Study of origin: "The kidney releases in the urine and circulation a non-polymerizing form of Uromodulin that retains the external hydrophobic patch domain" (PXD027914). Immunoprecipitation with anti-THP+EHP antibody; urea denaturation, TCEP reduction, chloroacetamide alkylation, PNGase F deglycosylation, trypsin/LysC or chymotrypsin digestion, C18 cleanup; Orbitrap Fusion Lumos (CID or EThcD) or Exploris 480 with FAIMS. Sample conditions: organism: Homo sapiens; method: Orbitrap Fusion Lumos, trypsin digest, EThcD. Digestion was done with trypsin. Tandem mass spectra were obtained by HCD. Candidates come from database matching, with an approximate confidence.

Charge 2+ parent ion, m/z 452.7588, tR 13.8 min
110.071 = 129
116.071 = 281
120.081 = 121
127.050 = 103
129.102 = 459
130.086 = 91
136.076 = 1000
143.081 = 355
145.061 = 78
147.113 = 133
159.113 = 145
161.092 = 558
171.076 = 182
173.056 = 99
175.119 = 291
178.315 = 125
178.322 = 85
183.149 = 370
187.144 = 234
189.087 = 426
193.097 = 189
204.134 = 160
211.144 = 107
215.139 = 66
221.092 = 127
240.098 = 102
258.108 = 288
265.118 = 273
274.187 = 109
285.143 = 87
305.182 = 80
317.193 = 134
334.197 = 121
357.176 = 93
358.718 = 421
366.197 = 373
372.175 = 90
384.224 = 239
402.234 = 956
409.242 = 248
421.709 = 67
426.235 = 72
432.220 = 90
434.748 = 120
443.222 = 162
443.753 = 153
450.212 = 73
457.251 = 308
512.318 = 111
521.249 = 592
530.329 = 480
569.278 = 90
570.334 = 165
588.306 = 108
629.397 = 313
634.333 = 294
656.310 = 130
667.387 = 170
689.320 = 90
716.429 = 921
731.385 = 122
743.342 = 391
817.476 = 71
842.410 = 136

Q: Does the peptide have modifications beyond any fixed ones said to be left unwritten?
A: No, nothing to report.

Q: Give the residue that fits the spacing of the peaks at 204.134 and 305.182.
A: The spacing of 101.048 matches threonine (T), whose residue mass is 101.048.

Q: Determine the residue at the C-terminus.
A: Lysine, symbol K.

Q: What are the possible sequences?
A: STSVKPTGK (very high, 99%)

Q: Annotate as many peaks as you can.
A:
- y1, 147.113
- y2, 204.134
- y3, 305.182
- y4, 402.234
- y5, 530.329
- y6, 629.397
- y7, 716.429
- y7++, 358.718
- y8, 817.476
- y8++, 409.242
- b2, 189.087
- y1-H2O, 129.102
- y1-NH3, 130.086
- y4-H2O, 384.224
- y5-H2O, 512.318
- b2-H2O, 171.076
- b3-H2O, 258.108
- b4-H2O, 357.176
- a2, 161.092
- parent-H2O++, 443.753

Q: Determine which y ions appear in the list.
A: y1, y2, y3, y4, y5, y6, y7 and y8.

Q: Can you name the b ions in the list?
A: b2.

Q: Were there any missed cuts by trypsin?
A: No missed cleavages.